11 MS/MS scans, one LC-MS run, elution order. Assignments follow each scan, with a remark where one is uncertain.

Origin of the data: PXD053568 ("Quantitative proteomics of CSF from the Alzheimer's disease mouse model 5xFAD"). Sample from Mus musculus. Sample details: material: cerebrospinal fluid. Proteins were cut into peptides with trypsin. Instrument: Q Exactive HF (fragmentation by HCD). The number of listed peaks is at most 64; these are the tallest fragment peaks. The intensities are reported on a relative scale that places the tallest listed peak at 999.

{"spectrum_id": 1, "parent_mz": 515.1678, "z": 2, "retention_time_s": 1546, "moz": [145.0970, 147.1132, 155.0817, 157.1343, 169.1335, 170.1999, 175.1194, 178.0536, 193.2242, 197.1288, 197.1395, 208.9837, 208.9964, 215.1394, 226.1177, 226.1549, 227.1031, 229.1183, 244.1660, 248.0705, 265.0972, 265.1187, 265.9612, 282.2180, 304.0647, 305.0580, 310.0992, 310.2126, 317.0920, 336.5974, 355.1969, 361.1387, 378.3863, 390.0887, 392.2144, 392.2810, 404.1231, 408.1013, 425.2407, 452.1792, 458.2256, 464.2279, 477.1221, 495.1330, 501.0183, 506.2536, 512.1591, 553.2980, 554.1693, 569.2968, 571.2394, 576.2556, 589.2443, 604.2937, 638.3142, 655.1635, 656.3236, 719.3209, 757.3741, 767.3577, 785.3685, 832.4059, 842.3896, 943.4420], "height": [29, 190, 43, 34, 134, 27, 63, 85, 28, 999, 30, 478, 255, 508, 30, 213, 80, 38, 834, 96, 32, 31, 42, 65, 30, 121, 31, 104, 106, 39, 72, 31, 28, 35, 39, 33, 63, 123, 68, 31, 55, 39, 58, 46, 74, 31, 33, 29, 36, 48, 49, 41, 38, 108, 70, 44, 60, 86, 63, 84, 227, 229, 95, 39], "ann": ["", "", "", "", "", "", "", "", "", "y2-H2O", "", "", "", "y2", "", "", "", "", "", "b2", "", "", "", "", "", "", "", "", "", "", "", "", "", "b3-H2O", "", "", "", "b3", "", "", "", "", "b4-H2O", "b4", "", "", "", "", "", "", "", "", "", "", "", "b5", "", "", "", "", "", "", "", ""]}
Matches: {"SC(cam)C(cam)SC(cam)C(cam)PV": 0.75}

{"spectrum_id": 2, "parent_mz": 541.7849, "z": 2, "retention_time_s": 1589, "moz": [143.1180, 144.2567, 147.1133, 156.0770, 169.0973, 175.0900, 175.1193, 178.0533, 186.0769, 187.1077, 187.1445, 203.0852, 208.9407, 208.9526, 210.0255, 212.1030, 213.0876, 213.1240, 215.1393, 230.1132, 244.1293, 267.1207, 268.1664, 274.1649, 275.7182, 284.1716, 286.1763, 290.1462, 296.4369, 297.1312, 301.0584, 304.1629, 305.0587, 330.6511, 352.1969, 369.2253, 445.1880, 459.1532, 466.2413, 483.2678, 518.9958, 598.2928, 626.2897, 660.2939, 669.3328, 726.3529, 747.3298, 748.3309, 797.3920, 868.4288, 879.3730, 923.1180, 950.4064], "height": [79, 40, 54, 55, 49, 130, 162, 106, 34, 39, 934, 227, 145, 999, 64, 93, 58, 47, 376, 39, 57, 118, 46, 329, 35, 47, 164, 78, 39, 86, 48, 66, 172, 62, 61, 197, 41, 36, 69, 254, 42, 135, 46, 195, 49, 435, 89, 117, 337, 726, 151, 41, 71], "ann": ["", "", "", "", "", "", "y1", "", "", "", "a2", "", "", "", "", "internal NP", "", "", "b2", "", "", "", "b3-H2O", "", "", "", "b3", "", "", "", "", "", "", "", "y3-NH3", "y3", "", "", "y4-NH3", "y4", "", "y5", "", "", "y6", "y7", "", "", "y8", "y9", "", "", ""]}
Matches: {"TLAAGADNPPR": 0.99}

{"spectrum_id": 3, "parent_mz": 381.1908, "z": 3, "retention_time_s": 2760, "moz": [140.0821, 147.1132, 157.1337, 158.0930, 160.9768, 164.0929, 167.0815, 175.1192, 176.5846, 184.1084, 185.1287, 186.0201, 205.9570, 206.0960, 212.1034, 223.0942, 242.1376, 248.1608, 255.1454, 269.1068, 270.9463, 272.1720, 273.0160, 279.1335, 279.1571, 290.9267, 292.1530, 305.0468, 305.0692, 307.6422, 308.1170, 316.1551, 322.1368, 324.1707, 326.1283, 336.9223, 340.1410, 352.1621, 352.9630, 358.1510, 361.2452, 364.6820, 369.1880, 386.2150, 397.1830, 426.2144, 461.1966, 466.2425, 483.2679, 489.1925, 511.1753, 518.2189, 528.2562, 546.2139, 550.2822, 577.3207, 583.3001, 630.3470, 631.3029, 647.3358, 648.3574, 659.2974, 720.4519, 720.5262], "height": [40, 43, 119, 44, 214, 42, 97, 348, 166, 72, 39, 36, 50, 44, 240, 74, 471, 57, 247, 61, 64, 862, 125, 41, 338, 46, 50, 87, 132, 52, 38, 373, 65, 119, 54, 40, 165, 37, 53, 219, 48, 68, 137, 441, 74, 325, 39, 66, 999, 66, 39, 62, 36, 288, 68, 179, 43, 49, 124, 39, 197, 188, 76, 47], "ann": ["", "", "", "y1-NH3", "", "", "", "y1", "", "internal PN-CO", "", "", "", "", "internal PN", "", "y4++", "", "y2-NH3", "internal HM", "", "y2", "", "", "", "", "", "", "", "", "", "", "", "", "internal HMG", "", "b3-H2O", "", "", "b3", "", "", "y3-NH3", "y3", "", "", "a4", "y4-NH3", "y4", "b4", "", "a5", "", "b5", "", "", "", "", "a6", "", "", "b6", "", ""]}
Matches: {"GYHMGLPNPR": 0.99}

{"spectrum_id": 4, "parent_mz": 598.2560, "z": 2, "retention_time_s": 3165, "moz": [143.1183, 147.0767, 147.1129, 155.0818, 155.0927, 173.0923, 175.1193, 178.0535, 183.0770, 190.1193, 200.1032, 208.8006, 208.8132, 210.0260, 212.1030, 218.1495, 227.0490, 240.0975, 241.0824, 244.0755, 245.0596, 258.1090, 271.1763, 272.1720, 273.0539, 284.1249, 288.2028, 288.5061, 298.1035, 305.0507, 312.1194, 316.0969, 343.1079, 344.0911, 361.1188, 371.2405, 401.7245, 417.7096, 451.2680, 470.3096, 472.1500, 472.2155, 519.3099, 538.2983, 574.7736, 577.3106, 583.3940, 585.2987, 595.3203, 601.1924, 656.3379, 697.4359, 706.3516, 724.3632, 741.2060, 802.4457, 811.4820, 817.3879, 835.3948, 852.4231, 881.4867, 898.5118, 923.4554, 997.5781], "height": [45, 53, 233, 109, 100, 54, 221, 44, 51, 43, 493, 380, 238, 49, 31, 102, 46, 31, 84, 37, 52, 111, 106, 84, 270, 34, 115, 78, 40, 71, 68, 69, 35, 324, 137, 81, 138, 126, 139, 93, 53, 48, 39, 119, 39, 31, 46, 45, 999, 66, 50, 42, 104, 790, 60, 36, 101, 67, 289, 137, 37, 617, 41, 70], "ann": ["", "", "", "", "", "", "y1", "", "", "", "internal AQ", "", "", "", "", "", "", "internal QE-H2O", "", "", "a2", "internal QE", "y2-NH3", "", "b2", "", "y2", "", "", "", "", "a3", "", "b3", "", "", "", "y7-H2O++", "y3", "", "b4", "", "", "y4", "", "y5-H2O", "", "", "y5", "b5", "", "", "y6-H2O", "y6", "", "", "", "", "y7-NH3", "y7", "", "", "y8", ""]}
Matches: {"C(pyrocam)EAQEGSYLR": 0.75}

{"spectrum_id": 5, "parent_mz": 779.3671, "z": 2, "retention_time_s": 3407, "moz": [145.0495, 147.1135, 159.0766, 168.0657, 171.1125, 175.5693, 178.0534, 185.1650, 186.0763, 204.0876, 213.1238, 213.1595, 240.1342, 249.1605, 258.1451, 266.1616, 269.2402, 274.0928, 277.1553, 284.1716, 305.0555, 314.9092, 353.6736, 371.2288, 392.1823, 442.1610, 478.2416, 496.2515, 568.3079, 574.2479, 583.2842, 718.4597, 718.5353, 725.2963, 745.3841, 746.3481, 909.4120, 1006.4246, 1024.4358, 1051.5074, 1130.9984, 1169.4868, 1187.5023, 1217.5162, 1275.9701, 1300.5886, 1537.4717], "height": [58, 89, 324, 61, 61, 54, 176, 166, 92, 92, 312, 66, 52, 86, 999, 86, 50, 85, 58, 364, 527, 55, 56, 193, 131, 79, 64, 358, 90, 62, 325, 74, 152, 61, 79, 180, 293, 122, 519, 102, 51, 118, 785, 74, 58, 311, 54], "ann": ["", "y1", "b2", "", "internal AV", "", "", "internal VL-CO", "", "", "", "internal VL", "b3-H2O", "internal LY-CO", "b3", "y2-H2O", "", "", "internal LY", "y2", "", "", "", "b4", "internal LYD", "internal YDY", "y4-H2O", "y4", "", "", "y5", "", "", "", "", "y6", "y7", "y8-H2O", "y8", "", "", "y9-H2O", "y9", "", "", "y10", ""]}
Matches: {"SAVLYDYYSPDHK": 0.99}

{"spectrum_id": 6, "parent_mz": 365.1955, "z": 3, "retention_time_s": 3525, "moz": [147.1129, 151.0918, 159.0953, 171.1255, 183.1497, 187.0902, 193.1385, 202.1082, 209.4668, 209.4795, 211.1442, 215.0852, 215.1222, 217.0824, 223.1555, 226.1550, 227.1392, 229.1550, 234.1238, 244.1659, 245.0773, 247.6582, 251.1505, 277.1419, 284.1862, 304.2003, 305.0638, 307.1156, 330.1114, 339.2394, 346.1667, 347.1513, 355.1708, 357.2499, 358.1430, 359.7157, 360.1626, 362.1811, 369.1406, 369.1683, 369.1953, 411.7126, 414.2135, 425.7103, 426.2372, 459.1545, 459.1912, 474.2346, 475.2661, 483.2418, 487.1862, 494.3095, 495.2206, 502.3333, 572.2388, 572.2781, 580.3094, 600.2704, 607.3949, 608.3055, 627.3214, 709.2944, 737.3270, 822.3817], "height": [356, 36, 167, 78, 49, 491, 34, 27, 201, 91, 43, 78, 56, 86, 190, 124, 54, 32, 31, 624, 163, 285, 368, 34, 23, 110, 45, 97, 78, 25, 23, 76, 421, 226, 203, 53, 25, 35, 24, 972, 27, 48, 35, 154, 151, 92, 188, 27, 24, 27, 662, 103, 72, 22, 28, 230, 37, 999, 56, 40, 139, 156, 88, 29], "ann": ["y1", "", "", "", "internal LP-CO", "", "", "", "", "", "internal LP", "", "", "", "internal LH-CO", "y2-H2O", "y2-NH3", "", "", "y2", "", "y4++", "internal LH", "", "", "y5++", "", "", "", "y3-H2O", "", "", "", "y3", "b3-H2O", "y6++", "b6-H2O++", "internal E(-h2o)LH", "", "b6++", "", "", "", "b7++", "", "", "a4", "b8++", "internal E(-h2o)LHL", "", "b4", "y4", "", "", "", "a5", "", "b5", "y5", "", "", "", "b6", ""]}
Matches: {"M(ox)IDE(-h2o)LHLPK": 0.50, "M(ox)ID(-h2o)ELHLPK": 0.35}
The site of the modification is ambiguous.

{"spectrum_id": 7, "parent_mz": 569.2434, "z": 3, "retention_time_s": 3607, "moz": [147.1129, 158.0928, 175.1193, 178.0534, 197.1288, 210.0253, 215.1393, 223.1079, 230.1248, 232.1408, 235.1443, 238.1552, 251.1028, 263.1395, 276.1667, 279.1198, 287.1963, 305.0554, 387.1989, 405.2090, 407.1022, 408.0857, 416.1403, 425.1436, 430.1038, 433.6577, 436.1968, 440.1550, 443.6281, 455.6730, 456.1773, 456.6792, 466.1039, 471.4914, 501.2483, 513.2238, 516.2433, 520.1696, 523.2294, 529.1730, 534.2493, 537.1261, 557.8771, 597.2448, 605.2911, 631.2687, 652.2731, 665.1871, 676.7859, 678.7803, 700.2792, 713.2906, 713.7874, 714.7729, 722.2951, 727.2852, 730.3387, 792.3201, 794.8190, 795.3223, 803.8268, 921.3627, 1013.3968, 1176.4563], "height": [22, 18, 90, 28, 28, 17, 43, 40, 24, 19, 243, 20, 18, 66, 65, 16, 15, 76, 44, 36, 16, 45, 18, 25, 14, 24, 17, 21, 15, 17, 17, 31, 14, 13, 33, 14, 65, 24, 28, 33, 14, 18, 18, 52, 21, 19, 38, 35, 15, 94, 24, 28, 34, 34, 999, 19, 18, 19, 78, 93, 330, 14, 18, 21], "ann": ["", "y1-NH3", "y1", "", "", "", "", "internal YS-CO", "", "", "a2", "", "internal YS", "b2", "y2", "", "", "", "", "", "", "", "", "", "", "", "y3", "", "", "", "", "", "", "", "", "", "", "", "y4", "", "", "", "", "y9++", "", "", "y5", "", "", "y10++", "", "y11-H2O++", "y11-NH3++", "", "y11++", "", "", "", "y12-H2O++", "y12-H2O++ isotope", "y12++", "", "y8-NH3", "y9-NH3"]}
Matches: {"VYSYYNLEESC(cam)TR and a sodium ion in place of a proton (+21.982 Da), position not fixed by the fragments": 0.90}

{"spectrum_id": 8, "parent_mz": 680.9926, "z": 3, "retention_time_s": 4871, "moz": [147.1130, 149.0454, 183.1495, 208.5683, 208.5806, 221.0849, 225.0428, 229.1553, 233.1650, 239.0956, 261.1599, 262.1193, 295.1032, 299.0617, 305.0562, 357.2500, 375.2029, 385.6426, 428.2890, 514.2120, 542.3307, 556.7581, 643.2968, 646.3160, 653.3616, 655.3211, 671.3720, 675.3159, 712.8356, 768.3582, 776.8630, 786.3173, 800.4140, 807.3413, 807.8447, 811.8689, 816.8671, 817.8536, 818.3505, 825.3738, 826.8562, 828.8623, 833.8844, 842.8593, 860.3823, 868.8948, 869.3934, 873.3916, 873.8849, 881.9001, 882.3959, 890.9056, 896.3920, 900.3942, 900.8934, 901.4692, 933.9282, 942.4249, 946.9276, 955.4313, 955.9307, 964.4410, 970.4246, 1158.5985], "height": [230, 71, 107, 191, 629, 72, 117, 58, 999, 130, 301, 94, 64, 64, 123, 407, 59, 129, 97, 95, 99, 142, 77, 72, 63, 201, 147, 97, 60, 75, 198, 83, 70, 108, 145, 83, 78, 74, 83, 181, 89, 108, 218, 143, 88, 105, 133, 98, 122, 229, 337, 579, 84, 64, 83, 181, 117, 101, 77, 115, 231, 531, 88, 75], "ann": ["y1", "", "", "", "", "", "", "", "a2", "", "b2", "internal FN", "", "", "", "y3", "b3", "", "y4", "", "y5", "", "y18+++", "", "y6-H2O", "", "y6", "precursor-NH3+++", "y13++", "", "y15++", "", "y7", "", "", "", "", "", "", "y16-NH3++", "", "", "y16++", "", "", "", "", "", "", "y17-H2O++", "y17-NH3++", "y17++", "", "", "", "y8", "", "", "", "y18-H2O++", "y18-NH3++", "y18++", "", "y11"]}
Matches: {"IFNNGADLSGITEENAPLK + a calcium ion in place of two protons (+37.947 Da) (site open)": 0.90}

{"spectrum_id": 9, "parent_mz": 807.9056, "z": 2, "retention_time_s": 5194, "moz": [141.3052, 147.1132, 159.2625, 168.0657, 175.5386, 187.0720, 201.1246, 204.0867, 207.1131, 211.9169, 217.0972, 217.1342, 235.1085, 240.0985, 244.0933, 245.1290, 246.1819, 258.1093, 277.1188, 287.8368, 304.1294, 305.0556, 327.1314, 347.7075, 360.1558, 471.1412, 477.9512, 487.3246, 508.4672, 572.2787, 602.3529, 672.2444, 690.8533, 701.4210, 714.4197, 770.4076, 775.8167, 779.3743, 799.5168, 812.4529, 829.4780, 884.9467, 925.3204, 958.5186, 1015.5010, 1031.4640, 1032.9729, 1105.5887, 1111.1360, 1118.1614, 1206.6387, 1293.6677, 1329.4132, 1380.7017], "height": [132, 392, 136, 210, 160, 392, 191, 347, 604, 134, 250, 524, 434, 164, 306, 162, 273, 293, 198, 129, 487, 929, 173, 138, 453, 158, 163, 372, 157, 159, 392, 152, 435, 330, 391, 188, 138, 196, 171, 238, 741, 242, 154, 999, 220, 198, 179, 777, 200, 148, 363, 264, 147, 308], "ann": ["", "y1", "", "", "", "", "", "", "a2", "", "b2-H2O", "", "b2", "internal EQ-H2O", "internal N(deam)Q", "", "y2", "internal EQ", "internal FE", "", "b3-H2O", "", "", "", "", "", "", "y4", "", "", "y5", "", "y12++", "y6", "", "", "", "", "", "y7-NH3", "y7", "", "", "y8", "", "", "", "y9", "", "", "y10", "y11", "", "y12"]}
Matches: {"FSSSTFEQVN(deam)QLVK": 0.98}

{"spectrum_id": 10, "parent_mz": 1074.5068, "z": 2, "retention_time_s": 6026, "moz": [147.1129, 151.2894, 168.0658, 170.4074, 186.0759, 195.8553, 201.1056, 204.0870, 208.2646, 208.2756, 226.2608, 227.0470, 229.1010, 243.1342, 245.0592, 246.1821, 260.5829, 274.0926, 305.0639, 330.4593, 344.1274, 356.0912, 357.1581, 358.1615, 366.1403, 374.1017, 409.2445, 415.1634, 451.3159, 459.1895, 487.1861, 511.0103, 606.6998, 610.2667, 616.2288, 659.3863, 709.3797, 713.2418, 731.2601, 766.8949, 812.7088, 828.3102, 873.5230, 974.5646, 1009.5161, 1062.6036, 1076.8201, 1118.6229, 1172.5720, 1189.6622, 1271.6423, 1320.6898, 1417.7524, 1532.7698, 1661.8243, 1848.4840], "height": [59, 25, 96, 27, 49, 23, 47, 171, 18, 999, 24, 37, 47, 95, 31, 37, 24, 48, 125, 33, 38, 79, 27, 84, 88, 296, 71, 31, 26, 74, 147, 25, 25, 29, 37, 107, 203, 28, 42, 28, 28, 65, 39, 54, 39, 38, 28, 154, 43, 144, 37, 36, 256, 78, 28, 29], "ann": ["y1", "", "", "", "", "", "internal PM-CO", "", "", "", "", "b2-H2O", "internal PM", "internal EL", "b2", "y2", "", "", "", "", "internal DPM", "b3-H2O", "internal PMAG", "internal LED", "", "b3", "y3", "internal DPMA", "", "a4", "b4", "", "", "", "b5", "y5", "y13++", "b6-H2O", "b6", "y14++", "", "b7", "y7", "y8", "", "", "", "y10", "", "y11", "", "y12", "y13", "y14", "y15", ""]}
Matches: {"C(pyrocam)TELEDPMAGSTTIHLYVK": 0.75}

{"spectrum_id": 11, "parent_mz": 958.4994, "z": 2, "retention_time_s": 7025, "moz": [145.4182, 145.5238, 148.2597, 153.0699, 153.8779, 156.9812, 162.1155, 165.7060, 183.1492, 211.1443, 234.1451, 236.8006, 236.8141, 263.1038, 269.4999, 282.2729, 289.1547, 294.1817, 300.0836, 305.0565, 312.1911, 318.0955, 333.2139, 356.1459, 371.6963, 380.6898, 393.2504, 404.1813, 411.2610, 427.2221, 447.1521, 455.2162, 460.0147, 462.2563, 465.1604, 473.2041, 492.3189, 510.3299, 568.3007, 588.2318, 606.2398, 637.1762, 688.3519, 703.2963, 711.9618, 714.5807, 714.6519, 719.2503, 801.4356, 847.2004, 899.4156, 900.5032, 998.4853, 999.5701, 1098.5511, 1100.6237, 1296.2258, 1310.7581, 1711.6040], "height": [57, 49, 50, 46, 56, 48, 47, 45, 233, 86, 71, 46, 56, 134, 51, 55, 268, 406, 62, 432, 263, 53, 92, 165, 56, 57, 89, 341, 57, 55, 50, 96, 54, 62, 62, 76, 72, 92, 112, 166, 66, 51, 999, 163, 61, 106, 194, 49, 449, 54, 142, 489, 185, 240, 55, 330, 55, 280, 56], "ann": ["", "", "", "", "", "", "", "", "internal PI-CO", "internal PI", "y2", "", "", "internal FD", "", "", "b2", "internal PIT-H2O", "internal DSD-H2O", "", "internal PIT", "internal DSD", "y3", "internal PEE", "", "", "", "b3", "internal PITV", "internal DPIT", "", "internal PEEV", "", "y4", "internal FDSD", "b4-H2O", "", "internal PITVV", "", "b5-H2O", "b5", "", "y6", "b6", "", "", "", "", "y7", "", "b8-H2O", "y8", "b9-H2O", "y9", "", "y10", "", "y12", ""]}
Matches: {"(fo)-LFDSDPITVVLPEEVSK": 0.85}